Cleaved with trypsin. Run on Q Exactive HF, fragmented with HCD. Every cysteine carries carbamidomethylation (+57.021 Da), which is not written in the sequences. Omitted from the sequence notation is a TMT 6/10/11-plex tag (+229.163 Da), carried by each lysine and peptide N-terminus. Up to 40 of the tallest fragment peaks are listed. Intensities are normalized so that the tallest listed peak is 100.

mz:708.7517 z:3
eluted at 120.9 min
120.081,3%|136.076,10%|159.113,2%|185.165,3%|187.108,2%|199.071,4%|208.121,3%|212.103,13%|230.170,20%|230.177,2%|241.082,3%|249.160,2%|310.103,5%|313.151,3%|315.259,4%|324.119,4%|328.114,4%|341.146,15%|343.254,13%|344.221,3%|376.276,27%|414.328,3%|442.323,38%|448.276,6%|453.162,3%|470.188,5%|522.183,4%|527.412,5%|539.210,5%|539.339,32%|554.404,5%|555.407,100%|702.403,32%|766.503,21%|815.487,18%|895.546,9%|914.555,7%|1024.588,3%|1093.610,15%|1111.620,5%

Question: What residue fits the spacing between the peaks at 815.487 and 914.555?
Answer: The gap amounts to 99.068; the matching residue is valine (V) at residue mass 99.068.

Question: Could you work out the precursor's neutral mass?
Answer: By the relation M = (m/z − 1.00728) × 3, M is 2123.233 Da.

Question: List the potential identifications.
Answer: IVIPNEESVVIYYK - almost certain

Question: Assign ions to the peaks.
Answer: 136.076 = Y immonium | 159.113 = SV-CO internal | 187.108 = SV internal | 212.103 = PN internal | 230.170 = cleaved tag | 315.259 = a_1 | 341.146 = PNE internal | 343.254 = b_1 | 376.276 = y_1 | 414.328 = a_2 | 442.323 = b_2 | 470.188 = PNEE internal | 527.412 = a_3 | 539.339 = y_2 | 555.407 = b_3 | 702.403 = y_3 | 766.503 = b_5 | 815.487 = y_4 | 895.546 = b_6 | 914.555 = y_5 | 1024.588 = b_7 | 1093.610 = b_8-H2O | 1111.620 = b_8